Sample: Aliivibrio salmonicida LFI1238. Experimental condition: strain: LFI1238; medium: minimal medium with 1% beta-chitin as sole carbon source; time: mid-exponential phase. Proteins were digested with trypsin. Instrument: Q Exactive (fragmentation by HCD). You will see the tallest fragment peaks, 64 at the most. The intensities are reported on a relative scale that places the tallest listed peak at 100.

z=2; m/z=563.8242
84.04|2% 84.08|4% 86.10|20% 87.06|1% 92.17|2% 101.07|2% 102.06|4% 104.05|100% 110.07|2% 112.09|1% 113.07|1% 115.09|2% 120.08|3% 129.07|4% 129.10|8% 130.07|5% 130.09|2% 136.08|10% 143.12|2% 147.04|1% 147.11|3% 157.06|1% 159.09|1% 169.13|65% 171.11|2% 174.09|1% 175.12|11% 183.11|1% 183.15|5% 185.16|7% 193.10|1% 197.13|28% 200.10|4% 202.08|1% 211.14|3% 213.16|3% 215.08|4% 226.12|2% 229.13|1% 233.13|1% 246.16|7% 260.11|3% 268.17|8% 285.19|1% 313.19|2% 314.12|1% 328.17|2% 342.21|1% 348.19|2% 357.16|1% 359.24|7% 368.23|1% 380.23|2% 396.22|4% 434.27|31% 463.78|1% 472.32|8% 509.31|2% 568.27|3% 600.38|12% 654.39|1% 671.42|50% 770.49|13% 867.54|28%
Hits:
1. AGMPVAQLLAR | 99%
Calculated monoisotopic mass: 1125.6328 Da
Error: +0.9 ppm
Explained intensity: 82%
Backbone bonds with an ion: 9 of 10
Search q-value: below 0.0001
Source protein: Tryptophan synthase alpha chain (trpA, B6EJA2)
Location: 189-199
Protein's organism: Aliivibrio salmonicida
Order taken from the database: A1-G2
Ions assigned:
84.04|2% [Q-NH3 immonium] 84.08|4% [?] 86.10|20% [L/I immonium] 87.06|1% [?] 92.17|2% [?] 101.07|2% [a2] 102.06|4% [?] 104.05|100% [M immonium] 110.07|2% [?] 112.09|1% [R-NH3 immonium] 113.07|1% [?] 115.09|2% [?] 120.08|3% [?] 129.07|4% [b2] 129.10|8% [?] 130.07|5% [?] 130.09|2% [?] 136.08|10% [?] 143.12|2% [int VA-CO] 147.04|1% [?] 147.11|3% [?] 157.06|1% [?] 159.09|1% [?] 169.13|65% [int PV-CO] 171.11|2% [int VA] 174.09|1% [?] 175.12|11% [y1] 183.11|1% [?] 183.15|5% [?] 185.16|7% [?] 193.10|1% [?] 197.13|28% [int PV] 200.10|4% [int AQ] 202.08|1% [?] 211.14|3% [?] 213.16|3% [?] 215.08|4% [?] 226.12|2% [?] 229.13|1% [y2-NH3] 233.13|1% [?] 246.16|7% [y2] 260.11|3% [b3] 268.17|8% [int PVA] 285.19|1% [?] 313.19|2% [int AQL] 314.12|1% [?] 328.17|2% [int MPV] 342.21|1% [y3-NH3] 348.19|2% [?] 357.16|1% [b4] 359.24|7% [y3] 368.23|1% [?] 380.23|2% [?] 396.22|4% [int PVAQ] 434.27|31% [y8 2+] 463.78|1% [?] 472.32|8% [y4] 509.31|2% [int PVAQL] 568.27|3% [?] 600.38|12% [y5] 654.39|1% [y6-NH3] 671.42|50% [y6] 770.49|13% [y7] 867.54|28% [y8]